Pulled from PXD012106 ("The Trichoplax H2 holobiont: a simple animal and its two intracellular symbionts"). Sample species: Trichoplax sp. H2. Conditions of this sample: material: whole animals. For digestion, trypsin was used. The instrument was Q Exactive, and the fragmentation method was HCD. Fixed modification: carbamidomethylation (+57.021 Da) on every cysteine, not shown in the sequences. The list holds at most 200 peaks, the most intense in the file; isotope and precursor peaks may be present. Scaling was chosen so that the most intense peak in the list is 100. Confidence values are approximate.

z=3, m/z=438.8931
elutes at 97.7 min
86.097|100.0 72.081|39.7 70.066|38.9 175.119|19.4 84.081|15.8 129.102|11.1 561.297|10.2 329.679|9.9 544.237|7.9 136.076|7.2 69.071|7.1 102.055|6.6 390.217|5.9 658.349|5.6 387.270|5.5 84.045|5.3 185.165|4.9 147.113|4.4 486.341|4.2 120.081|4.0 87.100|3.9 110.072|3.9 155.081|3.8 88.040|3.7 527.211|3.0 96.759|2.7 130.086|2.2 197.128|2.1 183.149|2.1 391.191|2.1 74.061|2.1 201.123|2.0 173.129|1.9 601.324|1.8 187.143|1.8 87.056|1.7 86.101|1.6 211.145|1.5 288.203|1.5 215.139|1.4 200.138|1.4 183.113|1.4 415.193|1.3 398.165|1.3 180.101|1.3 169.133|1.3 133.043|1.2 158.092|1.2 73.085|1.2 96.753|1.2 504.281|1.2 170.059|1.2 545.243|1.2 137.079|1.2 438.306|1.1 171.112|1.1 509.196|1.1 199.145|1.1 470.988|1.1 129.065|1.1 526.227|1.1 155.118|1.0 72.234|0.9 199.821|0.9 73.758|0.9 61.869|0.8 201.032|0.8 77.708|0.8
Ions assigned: y1 175.119, y3 391.191, y4 504.281, y5 561.297, y6 658.349, y6^2 329.679, b4 415.193, b5 544.237, y1-17 158.092, b4-17 398.165, b5-18 526.227, b5-17 527.211, int. PG 155.081, int. GL 171.112, int. IP-28 183.149, int. LT-28 187.143, int. LT-18 197.128, int. IP 211.145, int. LT 215.139, immonium P 70.066, immonium T 74.061, immonium E-18 84.045, immonium K-17 84.081, immonium L/I 86.097, immonium N 87.056, immonium D 88.040, immonium E 102.055, immonium L/I M+1 87.100, b5 M+1 545.243
Candidate: KGDNEIPGLTDR
Est. probability: 0.99
Mods: none
Calculated monoisotopic mass: 1313.6575 Da
Bonds covered: 7 of 11
Source protein: 40S ribosomal protein S6 (TRIADDRAFT_63768, B3RSK1)
Location: 154-165
Measured neutral mass: 1313.657 Da